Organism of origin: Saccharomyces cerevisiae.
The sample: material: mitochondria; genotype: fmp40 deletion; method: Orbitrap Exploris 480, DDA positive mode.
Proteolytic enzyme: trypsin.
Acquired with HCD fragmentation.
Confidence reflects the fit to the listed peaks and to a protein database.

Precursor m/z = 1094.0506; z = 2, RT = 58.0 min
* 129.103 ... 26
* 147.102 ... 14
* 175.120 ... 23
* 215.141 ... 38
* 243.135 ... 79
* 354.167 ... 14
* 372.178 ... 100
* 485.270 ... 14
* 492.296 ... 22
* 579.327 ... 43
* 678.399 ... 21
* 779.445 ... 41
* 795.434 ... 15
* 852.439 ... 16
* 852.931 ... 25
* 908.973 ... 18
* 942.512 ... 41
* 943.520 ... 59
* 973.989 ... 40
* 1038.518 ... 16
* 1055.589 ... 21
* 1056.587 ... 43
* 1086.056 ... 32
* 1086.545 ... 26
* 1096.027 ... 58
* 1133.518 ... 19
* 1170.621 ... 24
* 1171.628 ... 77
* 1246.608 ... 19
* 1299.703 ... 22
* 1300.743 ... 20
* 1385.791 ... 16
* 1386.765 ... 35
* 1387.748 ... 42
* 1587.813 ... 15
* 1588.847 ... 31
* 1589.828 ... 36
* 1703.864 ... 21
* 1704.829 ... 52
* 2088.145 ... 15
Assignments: y1 at 175.120 | a2 at 215.141 | b2 at 243.135 | b3-H2O at 354.167 | b3 at 372.178 | b4 at 485.270 | y4 at 492.296 | y5 at 579.327 | y6 at 678.399 | y7 at 779.445 | y8 at 942.512 | y9 at 1055.589 | y10 at 1170.621 | y14 at 1587.813
Rank 1: LEEIDSDSKDIYTVSFGIR (confidence 99%)
Mods: none; Monoisotopic mass: 2186.0743 Da; Precursor error: +5.6 ppm; Bond coverage: 12 of 18; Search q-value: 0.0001; From protein: 2-methoxy-6-polyprenyl-1,4-benzoquinol methylase, mitochondrial (COQ5, P49017); Location: 183-201; Measured neutral mass: 2186.087 Da